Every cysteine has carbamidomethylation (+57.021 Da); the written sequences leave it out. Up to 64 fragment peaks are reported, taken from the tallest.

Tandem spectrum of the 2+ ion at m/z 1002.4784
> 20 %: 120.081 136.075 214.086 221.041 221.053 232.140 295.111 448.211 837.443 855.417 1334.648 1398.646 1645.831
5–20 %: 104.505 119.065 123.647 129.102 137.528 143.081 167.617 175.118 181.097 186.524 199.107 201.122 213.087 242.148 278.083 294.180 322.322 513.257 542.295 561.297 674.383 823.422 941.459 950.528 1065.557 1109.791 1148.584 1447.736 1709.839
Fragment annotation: 136.075 -> imm(Y), 175.118 -> y1, 232.140 -> y2, 295.111 -> b2, 448.211 -> y4, 561.297 -> y5, 674.383 -> y6, 823.422 -> y15-64^2+, 837.443 -> y7, 855.417 -> y15^2+, 950.528 -> y8, 1065.557 -> y9, 1148.584 -> y10-64, 1334.648 -> y12-64, 1398.646 -> y12, 1447.736 -> y13-64, 1645.831 -> y15-64, 1709.839 -> y15
Leading candidate: YMPTLGEM(+15.99)DIYLISEGR (0.99)
Chemical formula: C88H138N20O29S2
Error: +2.1 ppm
Share of listed intensity explained: 50%
Cleavages seen: 10 of 16
Observed mass: 2002.942 Da
Order taken from the database: Y1-M2, P3-L5, G6-M8, S14-E15

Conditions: Recorded for this sample: organism: Homo sapiens; material: ancient dental calculus; protein fraction: insoluble (GuHCl). The peptides come from proteins digested with trypsin.